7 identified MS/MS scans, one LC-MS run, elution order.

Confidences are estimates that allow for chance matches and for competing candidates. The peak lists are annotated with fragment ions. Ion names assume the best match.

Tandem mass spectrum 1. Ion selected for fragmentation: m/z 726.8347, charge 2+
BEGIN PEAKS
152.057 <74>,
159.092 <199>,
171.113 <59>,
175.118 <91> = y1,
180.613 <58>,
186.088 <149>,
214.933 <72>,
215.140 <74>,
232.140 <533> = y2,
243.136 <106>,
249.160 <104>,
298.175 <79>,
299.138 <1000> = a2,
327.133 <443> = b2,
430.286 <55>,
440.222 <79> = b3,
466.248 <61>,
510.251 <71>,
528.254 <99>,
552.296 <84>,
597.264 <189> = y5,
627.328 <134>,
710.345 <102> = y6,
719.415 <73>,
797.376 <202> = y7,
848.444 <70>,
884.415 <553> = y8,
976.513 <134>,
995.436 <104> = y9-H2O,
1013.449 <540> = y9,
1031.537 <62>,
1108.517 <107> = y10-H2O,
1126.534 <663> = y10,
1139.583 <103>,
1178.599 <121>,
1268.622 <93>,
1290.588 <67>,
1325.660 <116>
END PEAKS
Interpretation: YYLESSLYSDGR
Estimated probability: 99%
Not ruled out: n/a
Modifications: none
Monoisotopic mass: 1451.6569 Da
Precursor mass error: -1.4 ppm
Backbone bonds with an ion: 8 of 11
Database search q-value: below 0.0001
Source protein: Arginine--tRNA ligase (argS, Q1LS94)
Residues the ladder does not order: Y8-D10

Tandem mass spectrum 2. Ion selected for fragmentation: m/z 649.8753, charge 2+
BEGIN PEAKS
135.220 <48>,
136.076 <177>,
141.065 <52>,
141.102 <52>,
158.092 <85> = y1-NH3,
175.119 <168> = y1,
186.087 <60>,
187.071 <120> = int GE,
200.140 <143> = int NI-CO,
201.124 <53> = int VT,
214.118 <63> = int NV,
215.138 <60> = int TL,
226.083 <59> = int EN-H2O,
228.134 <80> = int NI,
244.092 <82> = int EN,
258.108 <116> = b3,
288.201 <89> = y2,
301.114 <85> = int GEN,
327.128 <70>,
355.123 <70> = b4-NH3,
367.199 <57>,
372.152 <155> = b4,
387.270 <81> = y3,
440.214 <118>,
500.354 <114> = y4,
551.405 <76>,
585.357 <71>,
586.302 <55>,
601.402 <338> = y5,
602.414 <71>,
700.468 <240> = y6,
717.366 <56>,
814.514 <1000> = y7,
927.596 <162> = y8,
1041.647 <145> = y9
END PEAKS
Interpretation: AGENINVTLVLR
Estimated probability: 99%
Not ruled out: n/a
Modifications: none
Monoisotopic mass: 1297.7354 Da
Precursor mass error: +0.5 ppm
Backbone bonds with an ion: 9 of 11
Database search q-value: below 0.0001
Source protein: Heavy metal cation tricomponent efflux membrane fusion protein NimB (CzcB-like) (nimB, Q1LBD5)
Residues the ladder does not order: A1-E3

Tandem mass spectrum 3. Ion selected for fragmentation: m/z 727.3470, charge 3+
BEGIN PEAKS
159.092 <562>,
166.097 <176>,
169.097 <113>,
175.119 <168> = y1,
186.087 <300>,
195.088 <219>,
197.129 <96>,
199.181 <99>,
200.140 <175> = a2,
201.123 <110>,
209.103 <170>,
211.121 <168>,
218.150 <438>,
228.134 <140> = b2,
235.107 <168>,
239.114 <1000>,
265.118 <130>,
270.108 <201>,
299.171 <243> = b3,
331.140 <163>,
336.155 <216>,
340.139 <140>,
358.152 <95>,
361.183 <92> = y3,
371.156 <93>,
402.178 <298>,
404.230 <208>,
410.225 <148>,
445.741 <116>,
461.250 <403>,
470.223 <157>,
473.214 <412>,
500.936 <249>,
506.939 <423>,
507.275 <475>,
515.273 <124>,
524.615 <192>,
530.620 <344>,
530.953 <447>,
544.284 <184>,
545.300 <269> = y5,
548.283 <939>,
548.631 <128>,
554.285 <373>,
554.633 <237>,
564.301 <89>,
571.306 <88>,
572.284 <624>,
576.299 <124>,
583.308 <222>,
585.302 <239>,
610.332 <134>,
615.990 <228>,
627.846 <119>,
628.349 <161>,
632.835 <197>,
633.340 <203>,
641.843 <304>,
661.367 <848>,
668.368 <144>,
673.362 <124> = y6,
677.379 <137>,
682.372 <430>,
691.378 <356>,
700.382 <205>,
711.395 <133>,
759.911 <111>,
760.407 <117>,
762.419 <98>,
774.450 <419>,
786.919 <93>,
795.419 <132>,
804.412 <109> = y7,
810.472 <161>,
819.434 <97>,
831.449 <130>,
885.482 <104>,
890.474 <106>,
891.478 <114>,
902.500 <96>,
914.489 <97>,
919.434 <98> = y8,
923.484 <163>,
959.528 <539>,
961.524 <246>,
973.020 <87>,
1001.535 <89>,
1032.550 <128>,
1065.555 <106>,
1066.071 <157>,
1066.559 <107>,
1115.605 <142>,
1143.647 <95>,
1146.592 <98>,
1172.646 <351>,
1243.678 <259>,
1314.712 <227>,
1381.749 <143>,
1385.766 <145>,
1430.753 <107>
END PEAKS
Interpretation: NLALGYLADSGDADMQALADR
Estimated probability: 90%
Not ruled out: n/a
Modifications: none
Monoisotopic mass: 2179.0215 Da
Precursor mass error: -1.1 ppm
Backbone bonds with an ion: 8 of 20
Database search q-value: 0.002
Source protein: Aminopeptidase N (pepN, Q1LQ14)
Residues the ladder does not order: N1-L2, L4-A13, A17-L18, A19-D20

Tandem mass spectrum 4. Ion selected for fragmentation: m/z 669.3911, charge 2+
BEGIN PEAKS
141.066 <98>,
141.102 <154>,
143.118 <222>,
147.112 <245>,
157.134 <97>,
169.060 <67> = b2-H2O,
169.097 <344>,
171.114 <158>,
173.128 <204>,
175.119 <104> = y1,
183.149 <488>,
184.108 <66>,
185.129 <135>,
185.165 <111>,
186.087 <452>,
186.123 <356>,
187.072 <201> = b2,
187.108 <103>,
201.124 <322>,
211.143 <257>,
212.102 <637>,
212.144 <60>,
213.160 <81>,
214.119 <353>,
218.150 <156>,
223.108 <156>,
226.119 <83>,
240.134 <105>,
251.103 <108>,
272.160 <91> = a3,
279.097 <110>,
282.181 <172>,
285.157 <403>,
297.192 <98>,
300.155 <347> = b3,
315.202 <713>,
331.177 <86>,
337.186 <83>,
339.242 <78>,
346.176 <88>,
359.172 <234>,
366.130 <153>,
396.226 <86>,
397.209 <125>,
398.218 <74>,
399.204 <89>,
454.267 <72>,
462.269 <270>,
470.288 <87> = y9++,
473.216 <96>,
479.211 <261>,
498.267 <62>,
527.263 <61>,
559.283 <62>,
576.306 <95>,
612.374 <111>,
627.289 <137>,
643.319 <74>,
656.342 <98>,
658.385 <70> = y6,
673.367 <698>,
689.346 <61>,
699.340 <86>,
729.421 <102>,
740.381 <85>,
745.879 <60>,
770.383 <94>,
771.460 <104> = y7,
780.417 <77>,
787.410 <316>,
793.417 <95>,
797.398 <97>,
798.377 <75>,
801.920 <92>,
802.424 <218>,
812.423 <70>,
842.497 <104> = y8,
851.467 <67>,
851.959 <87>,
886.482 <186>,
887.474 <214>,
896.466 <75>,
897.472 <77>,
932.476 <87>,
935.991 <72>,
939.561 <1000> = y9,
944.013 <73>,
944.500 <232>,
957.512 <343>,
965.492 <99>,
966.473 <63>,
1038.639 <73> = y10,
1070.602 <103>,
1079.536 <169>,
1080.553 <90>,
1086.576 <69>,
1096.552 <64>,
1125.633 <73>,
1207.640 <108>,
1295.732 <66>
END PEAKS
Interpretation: DAIVPALEALGLR
Estimated probability: 90%
Not ruled out: n/a
Modifications: none
Monoisotopic mass: 1336.7715 Da
Precursor mass error: -2.8 ppm
Backbone bonds with an ion: 7 of 12
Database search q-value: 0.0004
Source protein: Aminotransferase (Rmet_2696, Q1LJV7)
Residues the ladder does not order: D1-A2, E8-L12

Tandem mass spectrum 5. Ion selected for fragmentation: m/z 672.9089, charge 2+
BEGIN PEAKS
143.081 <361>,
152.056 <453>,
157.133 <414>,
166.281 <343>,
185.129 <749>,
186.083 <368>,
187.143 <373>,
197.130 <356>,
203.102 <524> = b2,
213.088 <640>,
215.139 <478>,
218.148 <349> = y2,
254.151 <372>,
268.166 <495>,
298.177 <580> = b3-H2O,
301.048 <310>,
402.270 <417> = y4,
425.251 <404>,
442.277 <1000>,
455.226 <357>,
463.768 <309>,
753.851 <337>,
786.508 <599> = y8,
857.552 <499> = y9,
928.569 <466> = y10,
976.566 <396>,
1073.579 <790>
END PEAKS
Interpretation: TTLTAAIATVLAAK
Estimated probability: 90%
Not ruled out: n/a
Modifications: none
Monoisotopic mass: 1343.8024 Da
Precursor mass error: +0.6 ppm
Backbone bonds with an ion: 6 of 13
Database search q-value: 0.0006
Source protein: Elongation factor Tu (tuf1, Q1LI13)
Residues the ladder does not order: L3-T4, I7-V10, L11-A12, A13-K14

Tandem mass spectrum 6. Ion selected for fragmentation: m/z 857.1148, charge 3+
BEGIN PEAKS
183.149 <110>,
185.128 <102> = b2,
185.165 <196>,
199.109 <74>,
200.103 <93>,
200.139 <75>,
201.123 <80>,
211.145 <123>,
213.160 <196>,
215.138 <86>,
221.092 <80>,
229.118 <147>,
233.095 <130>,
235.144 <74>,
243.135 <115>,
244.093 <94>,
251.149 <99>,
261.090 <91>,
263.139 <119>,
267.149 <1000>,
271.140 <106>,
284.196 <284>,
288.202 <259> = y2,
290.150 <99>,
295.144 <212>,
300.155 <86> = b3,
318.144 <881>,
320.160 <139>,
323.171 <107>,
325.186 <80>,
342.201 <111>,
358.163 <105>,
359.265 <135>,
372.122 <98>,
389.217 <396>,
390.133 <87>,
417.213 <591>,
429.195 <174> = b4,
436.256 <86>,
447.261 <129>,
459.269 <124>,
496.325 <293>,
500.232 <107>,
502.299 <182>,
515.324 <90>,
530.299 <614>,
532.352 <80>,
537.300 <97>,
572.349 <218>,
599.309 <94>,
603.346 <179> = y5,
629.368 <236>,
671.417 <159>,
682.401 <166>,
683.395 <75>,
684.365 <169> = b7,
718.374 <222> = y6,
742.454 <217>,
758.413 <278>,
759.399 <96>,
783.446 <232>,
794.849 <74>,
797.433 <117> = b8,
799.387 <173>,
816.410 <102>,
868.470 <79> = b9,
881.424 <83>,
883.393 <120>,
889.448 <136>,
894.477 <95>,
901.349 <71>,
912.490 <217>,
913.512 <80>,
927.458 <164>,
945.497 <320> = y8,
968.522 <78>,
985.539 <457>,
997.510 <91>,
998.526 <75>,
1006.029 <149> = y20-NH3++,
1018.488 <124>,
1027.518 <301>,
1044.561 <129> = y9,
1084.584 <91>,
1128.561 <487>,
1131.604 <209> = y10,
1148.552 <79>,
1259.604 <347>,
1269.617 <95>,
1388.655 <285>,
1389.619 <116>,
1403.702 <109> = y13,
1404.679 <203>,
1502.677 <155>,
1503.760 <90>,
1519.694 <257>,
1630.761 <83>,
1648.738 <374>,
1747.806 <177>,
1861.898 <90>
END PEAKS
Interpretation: ALDELAALAAQVSNASVNIDLSDLR
Estimated probability: 90%
Not ruled out: n/a
Modifications: none
Monoisotopic mass: 2568.3395 Da
Precursor mass error: -6.6 ppm
Backbone bonds with an ion: 13 of 24
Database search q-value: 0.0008
Source protein: ATP phosphoribosyltransferase regulatory subunit (hisZ, Q1LLK0)
Residues the ladder does not order: A1-L2, L5-A7, A10-V12, S13-A15, N18-I19, L21-D23, L24-R25
Another precursor seems to contribute: FFPGYVLVEMEMTDETWHLVK, 3+, precursor 857.75. Ions: 295.144 -> b2, 359.265 -> y3, 496.325 -> y4, 682.401 -> y5, 783.446 -> y6, 912.490 -> y7, 1027.518 -> y8, 1128.561 -> y9, 1259.604 -> y10, 1388.655 -> y11, 1519.694 -> y12, 1648.738 -> y13, 1747.806 -> y14

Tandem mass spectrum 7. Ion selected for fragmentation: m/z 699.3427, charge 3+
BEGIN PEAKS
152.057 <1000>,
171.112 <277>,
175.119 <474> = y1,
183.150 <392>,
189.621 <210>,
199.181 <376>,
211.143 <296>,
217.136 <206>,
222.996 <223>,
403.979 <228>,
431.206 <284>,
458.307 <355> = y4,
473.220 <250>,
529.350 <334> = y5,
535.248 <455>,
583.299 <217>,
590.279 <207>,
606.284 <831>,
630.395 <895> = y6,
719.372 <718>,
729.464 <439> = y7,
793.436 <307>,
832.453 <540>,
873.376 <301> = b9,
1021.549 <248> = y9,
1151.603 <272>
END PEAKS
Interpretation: LDDAGMAAQMAEYVTAAVLR
Estimated probability: 90%
Not ruled out: n/a
Modifications: none
Monoisotopic mass: 2095.0078 Da
Precursor mass error: -0.7 ppm
Backbone bonds with an ion: 7 of 19
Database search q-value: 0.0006
Source protein: 2-ketoacid reductase (ycdW, Q1LS72)
Residues the ladder does not order: L1-Q9, M10-A11, E12-Y13, A17-L19

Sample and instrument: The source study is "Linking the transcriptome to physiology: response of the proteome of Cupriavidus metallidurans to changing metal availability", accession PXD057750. Sample source (organism): Cupriavidus metallidurans CH34. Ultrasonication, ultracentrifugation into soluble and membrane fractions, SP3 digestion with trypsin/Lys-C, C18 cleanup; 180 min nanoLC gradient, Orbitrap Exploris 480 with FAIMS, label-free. Experimental condition: medium: Tris-buffered mineral salt medium with sodium gluconate. Cleavage enzyme: trypsin. Measured on Orbitrap Exploris 480 (HCD).